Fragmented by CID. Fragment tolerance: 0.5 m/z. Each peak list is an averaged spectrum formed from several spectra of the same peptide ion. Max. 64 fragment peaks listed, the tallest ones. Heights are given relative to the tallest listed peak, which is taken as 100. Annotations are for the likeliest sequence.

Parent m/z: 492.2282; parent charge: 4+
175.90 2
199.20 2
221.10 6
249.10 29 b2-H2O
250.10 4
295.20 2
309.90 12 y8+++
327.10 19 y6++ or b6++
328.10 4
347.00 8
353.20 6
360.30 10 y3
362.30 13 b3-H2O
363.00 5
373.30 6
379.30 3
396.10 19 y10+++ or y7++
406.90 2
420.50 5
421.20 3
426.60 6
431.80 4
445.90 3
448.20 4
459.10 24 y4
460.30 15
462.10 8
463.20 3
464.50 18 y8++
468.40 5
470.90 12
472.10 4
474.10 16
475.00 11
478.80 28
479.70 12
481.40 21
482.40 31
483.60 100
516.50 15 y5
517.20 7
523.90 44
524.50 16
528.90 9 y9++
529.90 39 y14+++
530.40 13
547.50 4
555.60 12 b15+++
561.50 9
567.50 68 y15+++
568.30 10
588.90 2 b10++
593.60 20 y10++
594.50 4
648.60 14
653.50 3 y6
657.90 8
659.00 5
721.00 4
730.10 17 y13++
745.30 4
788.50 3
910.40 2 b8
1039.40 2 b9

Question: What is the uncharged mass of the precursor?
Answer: 1964.884 Da = 4 × (m/z − 1.00728).

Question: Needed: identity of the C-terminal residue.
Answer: Residue: arginine (R).

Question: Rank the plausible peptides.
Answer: EHLQGSEEEHHHGVGQR, 99%

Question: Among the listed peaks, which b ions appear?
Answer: b8, b9, b10 and b15.

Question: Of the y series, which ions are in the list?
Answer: y3, y4, y5, y6, y8, y9, y10, y13, y14 and y15.

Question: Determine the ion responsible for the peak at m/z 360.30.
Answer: That peak, m/z 360.30, is y3: the last 3 residues (GQR), charge 1+.